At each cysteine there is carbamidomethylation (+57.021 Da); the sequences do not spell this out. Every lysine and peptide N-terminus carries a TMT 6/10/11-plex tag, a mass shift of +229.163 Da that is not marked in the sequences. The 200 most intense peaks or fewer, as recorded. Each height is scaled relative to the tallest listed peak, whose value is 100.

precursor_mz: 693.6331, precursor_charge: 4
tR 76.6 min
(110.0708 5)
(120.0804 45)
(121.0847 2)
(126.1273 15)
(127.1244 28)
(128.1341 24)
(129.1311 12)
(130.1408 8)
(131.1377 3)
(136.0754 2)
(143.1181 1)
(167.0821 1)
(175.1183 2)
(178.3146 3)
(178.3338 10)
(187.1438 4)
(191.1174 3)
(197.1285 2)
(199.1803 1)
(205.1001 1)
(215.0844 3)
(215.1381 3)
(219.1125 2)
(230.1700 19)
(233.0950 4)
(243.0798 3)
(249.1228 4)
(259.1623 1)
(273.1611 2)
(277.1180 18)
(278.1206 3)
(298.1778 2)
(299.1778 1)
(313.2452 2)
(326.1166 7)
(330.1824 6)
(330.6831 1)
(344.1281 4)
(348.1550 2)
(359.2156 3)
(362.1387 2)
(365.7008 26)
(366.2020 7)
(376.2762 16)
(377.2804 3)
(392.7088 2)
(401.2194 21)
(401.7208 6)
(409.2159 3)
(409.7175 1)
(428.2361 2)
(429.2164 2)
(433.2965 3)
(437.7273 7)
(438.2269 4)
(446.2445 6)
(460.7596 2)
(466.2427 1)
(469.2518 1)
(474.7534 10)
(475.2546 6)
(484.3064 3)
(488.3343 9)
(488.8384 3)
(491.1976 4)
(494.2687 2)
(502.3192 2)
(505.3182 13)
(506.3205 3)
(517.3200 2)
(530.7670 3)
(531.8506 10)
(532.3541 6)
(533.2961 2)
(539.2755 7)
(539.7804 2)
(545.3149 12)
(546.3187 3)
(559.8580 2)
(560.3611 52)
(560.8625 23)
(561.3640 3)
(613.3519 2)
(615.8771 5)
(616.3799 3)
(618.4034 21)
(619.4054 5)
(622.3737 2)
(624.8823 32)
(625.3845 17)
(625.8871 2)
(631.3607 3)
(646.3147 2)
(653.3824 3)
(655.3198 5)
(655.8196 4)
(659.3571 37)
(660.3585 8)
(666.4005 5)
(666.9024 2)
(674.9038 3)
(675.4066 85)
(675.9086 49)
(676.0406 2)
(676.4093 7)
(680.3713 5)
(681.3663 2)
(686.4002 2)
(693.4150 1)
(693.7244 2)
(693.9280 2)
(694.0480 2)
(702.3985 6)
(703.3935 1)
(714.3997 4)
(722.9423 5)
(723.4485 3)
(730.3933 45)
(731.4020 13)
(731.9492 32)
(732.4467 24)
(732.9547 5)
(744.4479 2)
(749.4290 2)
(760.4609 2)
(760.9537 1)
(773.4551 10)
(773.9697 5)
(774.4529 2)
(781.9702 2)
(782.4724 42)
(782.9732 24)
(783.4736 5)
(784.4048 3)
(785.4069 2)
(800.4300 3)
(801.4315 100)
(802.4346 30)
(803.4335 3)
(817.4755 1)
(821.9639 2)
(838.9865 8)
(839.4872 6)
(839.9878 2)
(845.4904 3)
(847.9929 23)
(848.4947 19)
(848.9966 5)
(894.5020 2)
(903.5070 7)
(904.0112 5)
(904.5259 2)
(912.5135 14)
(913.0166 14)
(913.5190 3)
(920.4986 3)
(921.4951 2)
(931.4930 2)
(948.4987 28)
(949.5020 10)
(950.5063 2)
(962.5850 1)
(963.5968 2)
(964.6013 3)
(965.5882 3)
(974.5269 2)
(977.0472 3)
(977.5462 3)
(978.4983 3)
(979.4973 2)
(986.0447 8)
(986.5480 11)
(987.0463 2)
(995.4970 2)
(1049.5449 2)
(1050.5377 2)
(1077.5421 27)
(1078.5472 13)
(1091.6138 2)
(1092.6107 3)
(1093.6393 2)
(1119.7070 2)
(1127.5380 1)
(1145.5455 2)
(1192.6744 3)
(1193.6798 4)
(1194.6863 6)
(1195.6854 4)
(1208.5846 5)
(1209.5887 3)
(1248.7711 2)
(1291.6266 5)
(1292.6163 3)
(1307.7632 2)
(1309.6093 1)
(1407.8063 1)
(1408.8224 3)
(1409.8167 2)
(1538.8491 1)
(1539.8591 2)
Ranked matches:
#1 ESVNAAFEMTLTEGSKLEK (0.99)
Mods: only the fixed ones
Elemental formula: C113[13C]12H206N25[15N]3O39S
Precursor mass error: +0.1 ppm
Explained intensity: 79%
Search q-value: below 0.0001
From protein: Enoyl-CoA hydratase, mitochondrial (ECHS1, P30084)
Location: 242-260
Protein's organism: Homo sapiens
Measured neutral mass: 2770.503 Da
Ions assigned:
immonium F 120.0804
immonium F 13C 121.0847
reporter ion 126.1273
reporter ion 127.1244
reporter ion 128.1341
reporter ion 129.1311
reporter ion 130.1408
reporter ion 131.1377
internal TL-CO 187.1438
internal AF-CO 191.1174
internal TL-H2O 197.1285
internal MT-CO 205.1001
internal MT-H2O 215.0844
internal TL 215.1381
internal AF 219.1125
tag ion 230.1700
internal MT 233.0950
internal FE-CO 249.1228
internal FE 277.1180
internal FE 13C 278.1206
internal EMT-H2O 344.1281
internal AFE 348.1550
b1 359.2156
internal EMT 362.1387
y1 376.2762
y1 13C 377.2804
b2-H2O 428.2361
b2 446.2445
internal GSK-H2O 484.3064
y4++ 488.3343
y4++ 13C 488.8384
internal GSK 502.3192
y2 505.3182
y2 13C 506.3205
a3 517.3200
y5++ 531.8506
y5++ 13C 532.3541
b3 545.3149
b3 13C 546.3187
y6++ 560.3611
y6++ 13C 560.8625
y6++ 13C2 561.3640
y7-H2O++ 615.8771
y7-H2O++ 13C 616.3799
y3 618.4034
y3 13C 619.4054
y7++ 624.8823
y7++ 13C 625.3845
y7++ 13C2 625.8871
a4 631.3607
b4 659.3571
b4 13C 660.3585
y8-H2O++ 666.4005
y8-H2O++ 13C 666.9024
y8++ 675.4066
y8++ 13C 675.9086
y8++ 13C2 676.4093
a5 702.3985
y9-H2O++ 722.9423
y9-H2O++ 13C 723.4485
b5 730.3933
b5 13C 731.4020
y9++ 731.9492
y9++ 13C 732.4467
y9++ 13C2 732.9547
y10++ 782.4724
y10++ 13C 782.9732
y10++ 13C2 783.4736
b6-NH3 784.4048
b6-NH3 13C 785.4069
b6 801.4315
b6 13C 802.4346
b6 13C2 803.4335
y11-H2O++ 838.9865
y11-H2O++ 13C 839.4872
y11-H2O++ 13C2 839.9878
y11++ 847.9929
y11++ 13C 848.4947
y11++ 13C2 848.9966
y12-H2O++ 903.5070
y12-H2O++ 13C 904.0112
y12++ 912.5135
y12++ 13C 913.0166
y12++ 13C2 913.5190
a7 920.4986
a7 13C 921.4951
b7 948.4987
b7 13C 949.5020
b7 13C2 950.5063
y13-H2O++ 977.0472
y13-H2O++ 13C 977.5462
y13++ 986.0447
y13++ 13C 986.5480
y13++ 13C2 987.0463
a8 1049.5449
b8 1077.5421
b8 13C 1078.5472
y6 1119.7070
b9 1208.5846
b9 13C 1209.5887
b10-H2O 1291.6266

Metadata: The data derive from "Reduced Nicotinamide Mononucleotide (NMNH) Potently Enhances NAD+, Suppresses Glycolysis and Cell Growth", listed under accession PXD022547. The sample material stems from Homo sapiens. Experimental condition: material: cultured cells. Protease for the digest: trypsin. Measured on Orbitrap Fusion Lumos (HCD).